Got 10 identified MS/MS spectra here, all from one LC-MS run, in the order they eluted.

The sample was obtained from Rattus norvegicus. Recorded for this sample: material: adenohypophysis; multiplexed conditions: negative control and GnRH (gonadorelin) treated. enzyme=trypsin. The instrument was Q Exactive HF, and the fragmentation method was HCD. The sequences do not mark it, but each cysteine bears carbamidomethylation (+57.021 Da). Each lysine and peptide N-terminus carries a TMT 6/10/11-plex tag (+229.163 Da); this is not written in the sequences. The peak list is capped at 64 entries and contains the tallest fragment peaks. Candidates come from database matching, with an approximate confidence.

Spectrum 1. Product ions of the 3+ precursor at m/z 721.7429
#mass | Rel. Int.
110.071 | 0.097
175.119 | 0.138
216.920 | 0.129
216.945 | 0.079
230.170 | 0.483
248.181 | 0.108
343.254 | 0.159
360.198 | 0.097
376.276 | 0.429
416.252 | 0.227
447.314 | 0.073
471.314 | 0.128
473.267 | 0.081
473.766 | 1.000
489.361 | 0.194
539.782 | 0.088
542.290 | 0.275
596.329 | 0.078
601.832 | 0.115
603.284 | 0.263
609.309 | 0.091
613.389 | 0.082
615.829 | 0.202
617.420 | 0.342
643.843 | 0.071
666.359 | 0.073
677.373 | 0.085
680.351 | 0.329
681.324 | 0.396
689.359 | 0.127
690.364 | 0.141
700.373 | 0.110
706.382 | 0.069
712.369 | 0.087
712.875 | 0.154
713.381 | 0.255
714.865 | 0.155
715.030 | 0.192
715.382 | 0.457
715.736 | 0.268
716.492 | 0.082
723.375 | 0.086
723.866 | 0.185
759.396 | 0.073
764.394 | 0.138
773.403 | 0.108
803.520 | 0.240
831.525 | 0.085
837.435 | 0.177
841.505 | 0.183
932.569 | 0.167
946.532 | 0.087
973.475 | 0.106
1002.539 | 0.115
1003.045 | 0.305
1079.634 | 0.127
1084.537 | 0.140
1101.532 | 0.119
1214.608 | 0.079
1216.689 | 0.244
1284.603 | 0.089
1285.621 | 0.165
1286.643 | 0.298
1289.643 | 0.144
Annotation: 376.276 (y(1) +K), 489.361 (y(2) +L), 617.420 (y(3) +Q), 716.492 (y(4) +V), 803.520 (y(5) +S), 932.569 (y(6) +E), 1079.634 (y(7) +F), 1216.689 (y(8) +H), 666.359 (y(9) 2+ +D), 416.252 (b(3) 2+ +EKD), 946.532 (b(4) +D), 473.766 (b(4) 2+), 542.290 (b(5) 2+ +H), 615.829 (b(6) 2+ +F), 680.351 (b(7) 2+ +E), 723.866 (b(8) 2+ +S), 773.403 (b(9) 2+ +V), 837.435 (b(10) 2+ +Q), 714.865 (b(8)-H2O 2+), 764.394 (b(9)-H2O 2+), 715.736 (parent-NH3 3+), 110.071 (imm. H), 230.170 (cleaved tag)
Leading candidate: EKDDHFESVQLK selected as M+1
Estimated probability: 98%
Bond coverage: 9 of 11
Protein match: Similar to RIKEN cDNA 9330182L06 (Predicted), isoform CRA_a (Elapor2, A6K224)

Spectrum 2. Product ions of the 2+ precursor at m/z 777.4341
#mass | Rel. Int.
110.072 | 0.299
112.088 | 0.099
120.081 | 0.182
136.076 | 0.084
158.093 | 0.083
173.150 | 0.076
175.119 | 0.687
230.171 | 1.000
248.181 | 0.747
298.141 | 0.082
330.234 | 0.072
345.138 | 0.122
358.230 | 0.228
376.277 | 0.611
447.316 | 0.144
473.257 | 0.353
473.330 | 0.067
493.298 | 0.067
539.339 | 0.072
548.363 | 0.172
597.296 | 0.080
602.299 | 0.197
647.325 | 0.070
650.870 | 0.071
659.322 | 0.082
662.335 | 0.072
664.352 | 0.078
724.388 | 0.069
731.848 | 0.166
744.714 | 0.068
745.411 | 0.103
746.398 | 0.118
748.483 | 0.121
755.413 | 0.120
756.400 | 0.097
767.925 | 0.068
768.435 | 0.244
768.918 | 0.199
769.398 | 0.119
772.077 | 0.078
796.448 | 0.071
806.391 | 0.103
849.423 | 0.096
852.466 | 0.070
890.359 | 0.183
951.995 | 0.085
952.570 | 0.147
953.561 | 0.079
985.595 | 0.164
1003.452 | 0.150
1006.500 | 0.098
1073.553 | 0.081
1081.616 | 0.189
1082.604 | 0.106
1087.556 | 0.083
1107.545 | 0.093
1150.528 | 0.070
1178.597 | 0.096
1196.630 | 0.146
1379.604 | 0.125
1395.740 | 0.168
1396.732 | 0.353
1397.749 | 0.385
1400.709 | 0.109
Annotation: 376.277 (y(1) +K), 447.316 (y(2) +A), 548.363 (y(3) +T), 748.483 (y(5) +SL), 952.570 (y(7) +GF), 1081.616 (y(8) +E), 1196.630 (y(9) +N(deam)), 358.230 (b(1) +Q), 473.257 (b(2) +N(deam)), 602.299 (b(3) +E), 659.322 (b(4) +G), 806.391 (b(5) +F), 1006.500 (b(7) +SL), 1107.545 (b(8) +T), 1178.597 (b(9) +A), 330.234 (a(1)), 768.435 (parent-H2O 2+), 768.918 (parent-NH3 2+), 120.081 (imm. F), 230.171 (cleaved tag)
Leading candidate: QN(deam)EGFSLTAK
Estimated probability: 99%
Bond coverage: 8 of 9
Protein match: Complement C3 (C3, P01026)

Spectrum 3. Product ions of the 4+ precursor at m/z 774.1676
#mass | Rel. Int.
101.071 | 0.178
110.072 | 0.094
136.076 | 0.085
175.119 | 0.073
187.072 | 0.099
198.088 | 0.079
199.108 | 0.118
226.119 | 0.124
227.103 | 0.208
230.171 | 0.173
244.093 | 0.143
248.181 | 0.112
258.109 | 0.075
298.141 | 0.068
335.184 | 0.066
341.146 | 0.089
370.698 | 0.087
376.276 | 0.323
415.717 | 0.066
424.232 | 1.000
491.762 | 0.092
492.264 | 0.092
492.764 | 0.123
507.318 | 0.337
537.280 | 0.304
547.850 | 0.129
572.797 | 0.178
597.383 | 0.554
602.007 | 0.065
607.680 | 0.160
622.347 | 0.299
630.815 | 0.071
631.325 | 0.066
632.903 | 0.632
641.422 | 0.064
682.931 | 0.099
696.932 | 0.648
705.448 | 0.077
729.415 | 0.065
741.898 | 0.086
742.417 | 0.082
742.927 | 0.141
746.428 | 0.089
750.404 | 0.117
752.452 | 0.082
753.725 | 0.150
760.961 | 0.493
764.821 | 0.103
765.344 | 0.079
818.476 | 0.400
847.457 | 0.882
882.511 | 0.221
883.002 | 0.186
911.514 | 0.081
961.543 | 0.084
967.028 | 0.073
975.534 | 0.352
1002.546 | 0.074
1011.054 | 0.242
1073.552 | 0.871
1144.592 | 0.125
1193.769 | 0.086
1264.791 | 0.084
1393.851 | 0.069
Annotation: 376.276 (y(1) +K), 507.318 (y(2) +M), 622.347 (y(3) +D), 750.404 (y(4) +Q), 847.457 (y(5) +P), 424.232 (y(5) 2+), 1073.552 (y(7) +PE), 537.280 (y(7) 2+), 1144.592 (y(8) +A), 572.797 (y(8) 2+), 547.850 (b(8) 2+), 1193.769 (b(9) +V), 597.383 (b(9) 2+), 1264.791 (b(10) +A), 632.903 (b(10) 2+), 696.932 (b(11) 2+ +Q), 760.961 (b(12) 2+ +Q), 818.476 (b(13) 2+ +N(deam)), 882.511 (b(14) 2+ +Q), 975.534 (b(16) 2+ +GE), 1011.054 (b(17) 2+ +A), 415.717 (y(5)-NH3 2+), 752.452 (b(12)-NH3 2+), 967.028 (b(16)-NH3 2+), 1002.546 (b(17)-NH3 2+), 187.072 (GE internal), 199.108 (PE-CO internal), 226.119 (PQ internal), 227.103 (PE internal), 244.093 (QN(deam) internal), 258.109 (GEA internal), 298.141 (EAP internal), 341.146 (PQD internal), 101.071 (imm. Q), 230.171 (cleaved tag)
Leading candidate: VLRPQVTAVAQQN(deam)QGEAPEPQDMK
Estimated probability: 95%
Bond coverage: 14 of 23

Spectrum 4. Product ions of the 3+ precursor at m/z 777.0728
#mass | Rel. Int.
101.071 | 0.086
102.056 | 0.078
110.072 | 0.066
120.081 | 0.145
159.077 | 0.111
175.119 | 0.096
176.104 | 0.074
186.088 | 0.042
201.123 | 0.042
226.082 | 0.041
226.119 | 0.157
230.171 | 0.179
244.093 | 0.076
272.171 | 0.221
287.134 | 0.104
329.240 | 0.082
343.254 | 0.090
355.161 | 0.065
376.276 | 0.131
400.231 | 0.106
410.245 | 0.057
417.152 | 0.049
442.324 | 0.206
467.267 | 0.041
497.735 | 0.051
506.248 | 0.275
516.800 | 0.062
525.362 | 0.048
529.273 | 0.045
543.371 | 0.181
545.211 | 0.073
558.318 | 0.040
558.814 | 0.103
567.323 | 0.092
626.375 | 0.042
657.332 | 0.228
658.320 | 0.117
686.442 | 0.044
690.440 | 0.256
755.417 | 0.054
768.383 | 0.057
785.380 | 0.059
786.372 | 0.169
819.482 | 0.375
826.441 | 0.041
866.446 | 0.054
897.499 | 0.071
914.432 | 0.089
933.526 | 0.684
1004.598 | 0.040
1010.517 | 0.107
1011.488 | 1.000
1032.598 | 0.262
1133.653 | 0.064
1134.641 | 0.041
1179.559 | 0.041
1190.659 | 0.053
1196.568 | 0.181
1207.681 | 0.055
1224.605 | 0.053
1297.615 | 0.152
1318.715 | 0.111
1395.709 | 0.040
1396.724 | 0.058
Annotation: 175.119 (y(1) +R), 272.171 (y(2) +P), 400.231 (y(3) +Q), 529.273 (y(4) +E), 657.332 (y(6) +GA), 786.372 (y(7) +Q(deam)), 914.432 (y(8) +Q), 1011.488 (y(9) +P), 506.248 (y(9) 2+), 1196.568 (y(11) +GQ), 1297.615 (y(12) +T), 343.254 (b(1) +L), 442.324 (b(2) +V), 543.371 (b(3) +T), 690.440 (b(4) +F), 819.482 (b(5) +E), 933.526 (b(6) +N), 1032.598 (b(7) +V), 1190.659 (b(9) +TG), 1318.715 (b(10) +Q), 497.735 (y(9)-NH3 2+), 525.362 (b(3)-H2O), 1004.598 (a(7)), 159.077 (TG internal), 186.088 (GQ internal), 201.123 (VT internal), 226.082 (EN-H2O internal), 226.119 (QP internal), 244.093 (EN internal), 287.134 (TGQ internal), 355.161 (PQQ(deam) internal), 101.071 (imm. Q), 102.056 (imm. E), 120.081 (imm. F), 230.171 (cleaved tag)
Leading candidate: LVTFENVTGQPQQ(deam)GAEQPR
Estimated probability: 85%
Next best: LVTFENVTGQPQ(deam)QGAEQPR [10%]
Too few site-determining ions to place the modification firmly.
Bond coverage: 17 of 18
Protein match: Protein transport protein Sec31A (Sec31a, Q9Z2Q1)

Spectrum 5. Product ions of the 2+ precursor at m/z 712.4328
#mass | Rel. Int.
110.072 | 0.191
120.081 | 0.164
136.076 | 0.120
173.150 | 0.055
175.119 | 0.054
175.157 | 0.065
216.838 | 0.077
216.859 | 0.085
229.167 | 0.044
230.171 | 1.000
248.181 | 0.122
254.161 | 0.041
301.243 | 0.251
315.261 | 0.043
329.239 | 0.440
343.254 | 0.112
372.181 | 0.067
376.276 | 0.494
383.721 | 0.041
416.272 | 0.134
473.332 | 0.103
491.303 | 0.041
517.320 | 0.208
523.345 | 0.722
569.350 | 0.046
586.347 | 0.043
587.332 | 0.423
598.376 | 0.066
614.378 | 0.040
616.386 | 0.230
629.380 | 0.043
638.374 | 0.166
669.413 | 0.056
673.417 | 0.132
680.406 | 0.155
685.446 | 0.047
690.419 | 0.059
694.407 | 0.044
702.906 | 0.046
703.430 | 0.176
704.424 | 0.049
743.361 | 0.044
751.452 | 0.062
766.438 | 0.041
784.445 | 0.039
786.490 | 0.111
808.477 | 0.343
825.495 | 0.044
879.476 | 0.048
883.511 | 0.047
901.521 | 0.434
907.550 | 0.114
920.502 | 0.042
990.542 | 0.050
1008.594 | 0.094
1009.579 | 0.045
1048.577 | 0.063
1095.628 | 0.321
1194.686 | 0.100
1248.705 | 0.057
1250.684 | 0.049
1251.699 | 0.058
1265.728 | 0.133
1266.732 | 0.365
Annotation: 376.276 (y(1) +K), 523.345 (y(2) +F), 638.374 (y(3) +D), 751.452 (y(4) +I), 808.477 (y(5) +G), 907.550 (y(6) +V), 1008.594 (y(7) +T), 1095.628 (y(8) +S), 329.239 (b(1) +V), 416.272 (b(2) +S), 517.320 (b(3) +T), 616.386 (b(4) +V), 673.417 (b(5) +G), 786.490 (b(6) +I), 901.521 (b(7) +D), 598.376 (b(4)-H2O), 883.511 (b(7)-H2O), 301.243 (a(1)), 703.430 (parent-H2O 2+), 120.081 (imm. F), 230.171 (cleaved tag)
Leading candidate: VSTVGIDFK
Estimated probability: 99%
Bond coverage: 8 of 8
Cleavage: one end was not made by the enzyme

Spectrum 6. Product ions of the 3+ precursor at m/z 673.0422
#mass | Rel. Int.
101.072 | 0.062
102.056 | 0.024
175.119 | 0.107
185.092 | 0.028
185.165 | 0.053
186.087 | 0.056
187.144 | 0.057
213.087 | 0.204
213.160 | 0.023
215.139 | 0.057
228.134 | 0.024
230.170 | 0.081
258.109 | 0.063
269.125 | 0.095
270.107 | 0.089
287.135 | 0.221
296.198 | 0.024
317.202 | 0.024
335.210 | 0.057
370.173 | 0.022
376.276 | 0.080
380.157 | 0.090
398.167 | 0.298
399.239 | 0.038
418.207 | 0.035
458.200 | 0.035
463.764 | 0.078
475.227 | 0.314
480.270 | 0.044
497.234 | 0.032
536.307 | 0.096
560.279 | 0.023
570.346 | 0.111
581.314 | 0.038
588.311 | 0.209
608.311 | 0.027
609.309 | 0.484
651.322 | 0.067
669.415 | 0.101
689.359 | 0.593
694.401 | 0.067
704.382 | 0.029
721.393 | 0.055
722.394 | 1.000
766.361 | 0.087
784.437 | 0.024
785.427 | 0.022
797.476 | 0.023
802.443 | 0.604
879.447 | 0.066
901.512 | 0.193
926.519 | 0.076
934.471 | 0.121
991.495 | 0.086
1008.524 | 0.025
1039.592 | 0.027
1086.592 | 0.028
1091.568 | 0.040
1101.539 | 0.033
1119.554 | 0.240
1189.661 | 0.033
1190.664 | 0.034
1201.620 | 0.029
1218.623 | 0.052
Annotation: 376.276 (y(1) +K), 536.307 (y(2) +C), 766.361 (y(4) +DN(deam)), 879.447 (y(5) +L), 570.346 (b(4)), 669.415 (b(5) +V), 797.476 (b(6) +Q), 926.519 (b(7) +E), 1039.592 (b(8) +L), 101.072 (imm. Q), 102.056 (imm. E), 230.170 (cleaved tag)
Leading candidate: TPAAVQELVLDN(deam)CK
Estimated probability: 90%
Bond coverage: 9 of 13
Protein match: Acidic leucine-rich nuclear phosphoprotein 32 family member B (Anp32b, Q9EST6)

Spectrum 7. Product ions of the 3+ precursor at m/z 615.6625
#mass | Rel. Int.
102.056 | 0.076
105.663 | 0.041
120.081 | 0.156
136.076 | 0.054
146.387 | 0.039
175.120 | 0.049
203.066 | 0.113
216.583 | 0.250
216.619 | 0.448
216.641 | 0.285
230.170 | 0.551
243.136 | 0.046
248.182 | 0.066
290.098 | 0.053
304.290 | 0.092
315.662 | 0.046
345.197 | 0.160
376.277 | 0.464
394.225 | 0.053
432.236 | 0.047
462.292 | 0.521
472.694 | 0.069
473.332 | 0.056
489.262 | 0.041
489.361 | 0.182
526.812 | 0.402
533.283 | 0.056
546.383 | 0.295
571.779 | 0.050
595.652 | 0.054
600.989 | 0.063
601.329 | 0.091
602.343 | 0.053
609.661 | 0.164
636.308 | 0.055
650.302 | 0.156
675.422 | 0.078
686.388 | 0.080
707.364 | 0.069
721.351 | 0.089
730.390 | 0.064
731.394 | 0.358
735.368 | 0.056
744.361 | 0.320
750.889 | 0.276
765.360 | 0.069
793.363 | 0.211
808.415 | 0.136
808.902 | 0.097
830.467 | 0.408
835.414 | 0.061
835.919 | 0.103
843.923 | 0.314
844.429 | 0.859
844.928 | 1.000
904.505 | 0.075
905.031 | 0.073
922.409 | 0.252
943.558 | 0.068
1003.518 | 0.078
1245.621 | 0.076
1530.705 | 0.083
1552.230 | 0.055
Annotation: 376.277 (y(1) +K), 489.361 (y(2) +L), 546.383 (y(3) +G), 462.292 (y(6) 2+ +ILE(na)), 526.812 (y(7) 2+ +E), 707.364 (y(10) 2+ +TME), 750.889 (y(11) 2+ +S), 345.197 (b(1) +D), 432.236 (b(2) +S), 533.283 (b(3) +T), 793.363 (b(5) +ME), 922.409 (b(6) +E), 609.661 (parent-H2O 3+), 102.056 (imm. E), 230.170 (cleaved tag)
Leading candidate: DSTMEEILEGLK and a sodium ion in place of a proton (+21.982 Da), position not fixed by the fragments
Estimated probability: 90%

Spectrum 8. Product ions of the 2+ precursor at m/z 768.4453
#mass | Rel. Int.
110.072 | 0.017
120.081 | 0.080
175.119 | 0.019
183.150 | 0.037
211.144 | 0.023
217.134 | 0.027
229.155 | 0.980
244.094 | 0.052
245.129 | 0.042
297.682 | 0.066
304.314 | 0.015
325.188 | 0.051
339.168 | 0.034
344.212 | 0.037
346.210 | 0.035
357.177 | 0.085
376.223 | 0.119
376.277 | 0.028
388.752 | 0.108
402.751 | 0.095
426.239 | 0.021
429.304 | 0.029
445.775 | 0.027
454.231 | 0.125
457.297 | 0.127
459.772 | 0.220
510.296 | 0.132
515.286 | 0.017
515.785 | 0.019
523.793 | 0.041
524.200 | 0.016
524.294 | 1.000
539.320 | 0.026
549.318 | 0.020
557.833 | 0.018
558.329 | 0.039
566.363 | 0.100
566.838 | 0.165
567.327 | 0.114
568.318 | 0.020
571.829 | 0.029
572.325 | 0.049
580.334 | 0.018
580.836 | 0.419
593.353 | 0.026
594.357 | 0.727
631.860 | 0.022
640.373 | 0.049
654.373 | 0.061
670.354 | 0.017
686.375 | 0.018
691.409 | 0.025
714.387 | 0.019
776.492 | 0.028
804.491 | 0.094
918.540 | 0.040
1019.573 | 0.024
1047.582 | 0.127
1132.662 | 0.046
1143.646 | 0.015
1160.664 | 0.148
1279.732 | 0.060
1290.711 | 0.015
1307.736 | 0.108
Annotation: 229.155 (y(2) +PL), 376.223 (y(3) +F), 344.212 (b(1) +N), 457.297 (b(2) +L), 594.357 (b(3) +H), 691.409 (b(4) +P), 804.491 (b(5) +L), 402.751 (b(5) 2+), 918.540 (b(6) +N), 459.772 (b(6) 2+), 1047.582 (b(7) +E), 524.294 (b(7) 2+), 1160.664 (b(8) +L), 580.836 (b(8) 2+), 1307.736 (b(9) +F), 654.373 (b(9) 2+), 211.144 (y(2)-H2O), 714.387 (y(6)-H2O), 515.286 (b(7)-H2O 2+), 515.785 (b(7)-NH3 2+), 1143.646 (b(8)-NH3), 571.829 (b(8)-H2O 2+), 572.325 (b(8)-NH3 2+), 1290.711 (b(9)-NH3), 429.304 (a(2)), 566.363 (a(3)), 1132.662 (a(8)), 1279.732 (a(9)), 217.134 (FP-CO internal), 244.094 (NE internal), 245.129 (FP internal), 325.188 (PLN internal), 339.168 (LNE-H2O internal), 357.177 (LNE internal), 454.231 (PLNE internal), 110.072 (imm. H), 120.081 (imm. F)
Leading candidate: NLHPLNELFPL
Estimated probability: 99%
Bond coverage: 9 of 10
Cleavage: one end was not made by the enzyme

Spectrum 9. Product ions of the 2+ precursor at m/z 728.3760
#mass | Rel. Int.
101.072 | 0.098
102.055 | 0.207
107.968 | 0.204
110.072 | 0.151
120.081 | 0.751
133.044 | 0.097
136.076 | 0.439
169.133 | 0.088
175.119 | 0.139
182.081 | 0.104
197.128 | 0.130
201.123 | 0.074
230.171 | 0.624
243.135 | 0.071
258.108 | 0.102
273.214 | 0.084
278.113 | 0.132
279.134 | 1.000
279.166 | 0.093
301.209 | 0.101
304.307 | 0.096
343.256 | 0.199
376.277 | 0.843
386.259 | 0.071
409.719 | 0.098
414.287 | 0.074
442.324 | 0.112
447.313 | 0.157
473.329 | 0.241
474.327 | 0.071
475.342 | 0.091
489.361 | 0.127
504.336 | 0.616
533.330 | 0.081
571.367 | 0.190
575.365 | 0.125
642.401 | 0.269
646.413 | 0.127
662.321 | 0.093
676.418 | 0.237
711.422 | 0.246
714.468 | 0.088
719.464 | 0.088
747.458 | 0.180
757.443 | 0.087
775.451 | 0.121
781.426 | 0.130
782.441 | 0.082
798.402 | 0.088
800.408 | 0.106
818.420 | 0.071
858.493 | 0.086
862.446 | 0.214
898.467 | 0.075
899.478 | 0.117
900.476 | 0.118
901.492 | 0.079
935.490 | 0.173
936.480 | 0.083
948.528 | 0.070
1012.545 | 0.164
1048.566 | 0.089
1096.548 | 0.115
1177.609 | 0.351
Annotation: 182.081 (y(1) +Y), 279.134 (y(2) +P), 386.259 (b(2) +GV), 533.330 (b(3) +F), 646.413 (b(4) +L), 775.451 (b(5) +E), 935.490 (b(6) +C), 1048.566 (b(7) +L), 1177.609 (b(8) +E), 757.443 (b(5)-H2O), 747.458 (a(5)), 102.055 (imm. E), 120.081 (imm. F), 133.044 (imm. C(cam)), 136.076 (imm. Y), 230.171 (cleaved tag)
Leading candidate: GVFLECLEPY
Estimated probability: 99%
Bond coverage: 8 of 9
Cleavage: one end was not made by the enzyme

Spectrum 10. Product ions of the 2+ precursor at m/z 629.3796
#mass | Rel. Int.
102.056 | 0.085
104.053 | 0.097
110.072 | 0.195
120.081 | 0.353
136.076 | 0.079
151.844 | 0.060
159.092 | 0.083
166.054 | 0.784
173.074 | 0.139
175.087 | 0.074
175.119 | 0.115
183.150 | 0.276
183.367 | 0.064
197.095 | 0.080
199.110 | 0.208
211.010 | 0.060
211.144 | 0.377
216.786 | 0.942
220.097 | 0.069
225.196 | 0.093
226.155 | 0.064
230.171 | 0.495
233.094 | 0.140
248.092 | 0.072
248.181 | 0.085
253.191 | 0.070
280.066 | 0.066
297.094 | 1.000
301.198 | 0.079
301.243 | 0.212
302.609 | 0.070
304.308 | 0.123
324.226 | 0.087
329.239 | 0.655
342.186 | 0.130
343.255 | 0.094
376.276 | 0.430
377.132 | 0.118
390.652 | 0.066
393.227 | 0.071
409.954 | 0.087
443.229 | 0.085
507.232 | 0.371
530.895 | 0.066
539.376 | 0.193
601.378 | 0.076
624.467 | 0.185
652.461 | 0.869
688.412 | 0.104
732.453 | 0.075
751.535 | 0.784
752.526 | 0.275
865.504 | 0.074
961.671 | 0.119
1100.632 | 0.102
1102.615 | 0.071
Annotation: 166.054 (y(1) +M(ox)), 297.094 (y(2) +M), 507.232 (y(4) +PI), 329.239 (b(1) +V), 539.376 (b(3) +PI), 652.461 (b(4) +I), 751.535 (b(5) +V), 961.671 (b(7) +PI), 102.056 (y(1)-CH4SO), 233.094 (y(2)-CH4SO), 301.243 (a(1)), 624.467 (a(4)), 183.150 (PI-CO internal), 211.144 (PI internal), 324.226 (PII internal), 342.186 (PIM internal), 104.053 (imm. M), 230.171 (cleaved tag)
Leading candidate: VPIIVPIMM(ox)
Estimated probability: 95%
Bond coverage: 6 of 8
Cleavage: one end was not made by the enzyme